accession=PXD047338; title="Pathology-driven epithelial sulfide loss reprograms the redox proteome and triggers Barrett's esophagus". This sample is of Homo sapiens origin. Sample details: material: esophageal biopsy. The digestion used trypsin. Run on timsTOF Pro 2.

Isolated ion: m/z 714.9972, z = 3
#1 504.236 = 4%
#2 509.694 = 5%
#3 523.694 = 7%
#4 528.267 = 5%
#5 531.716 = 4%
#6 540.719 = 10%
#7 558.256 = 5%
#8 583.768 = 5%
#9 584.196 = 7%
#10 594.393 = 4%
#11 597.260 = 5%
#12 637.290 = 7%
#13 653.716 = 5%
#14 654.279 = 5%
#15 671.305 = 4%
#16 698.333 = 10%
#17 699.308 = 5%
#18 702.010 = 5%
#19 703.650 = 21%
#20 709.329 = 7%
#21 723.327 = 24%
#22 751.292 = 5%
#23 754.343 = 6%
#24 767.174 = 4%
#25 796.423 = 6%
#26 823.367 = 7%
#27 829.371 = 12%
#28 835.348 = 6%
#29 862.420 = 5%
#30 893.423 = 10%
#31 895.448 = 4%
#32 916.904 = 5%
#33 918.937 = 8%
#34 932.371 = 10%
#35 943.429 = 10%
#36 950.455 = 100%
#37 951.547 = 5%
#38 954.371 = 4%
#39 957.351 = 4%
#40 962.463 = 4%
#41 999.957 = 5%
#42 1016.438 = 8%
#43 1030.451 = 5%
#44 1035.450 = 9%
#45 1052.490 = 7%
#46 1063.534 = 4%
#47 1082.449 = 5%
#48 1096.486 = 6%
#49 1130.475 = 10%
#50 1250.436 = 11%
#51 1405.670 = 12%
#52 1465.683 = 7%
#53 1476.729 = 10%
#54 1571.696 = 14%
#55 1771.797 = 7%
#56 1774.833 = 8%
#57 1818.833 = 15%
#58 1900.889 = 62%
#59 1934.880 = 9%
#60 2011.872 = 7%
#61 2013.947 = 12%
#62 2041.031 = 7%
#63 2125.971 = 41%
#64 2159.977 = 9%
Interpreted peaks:
723.327  y_6
893.423  y_8 +GL
950.455  y_9 +G
1063.534  y_10 +I
1900.889  y_17
540.719  b_9++
597.260  b_10++ +I
654.279  b_12++ +GG
754.343  b_14++ +LS
2011.872  y_18-NH3
584.196  b_5-NH3
1016.438  b_9-CH4SO
531.716  b_9-H2O++
709.329  precursor-NH3+++
Best match: NQQDDGKM[Oxidation]FIGGLSWDTSK (probable)
Molecular formula: C91H139N25O33S
Theoretical neutral mass: 2141.9688 Da
Precursor error: +0.5 ppm
Matched intensity: 39%
Bond coverage: 7 of 18
Protein match: Heterogeneous nuclear ribonucleoprotein D-like (HNRNPDL, O14979)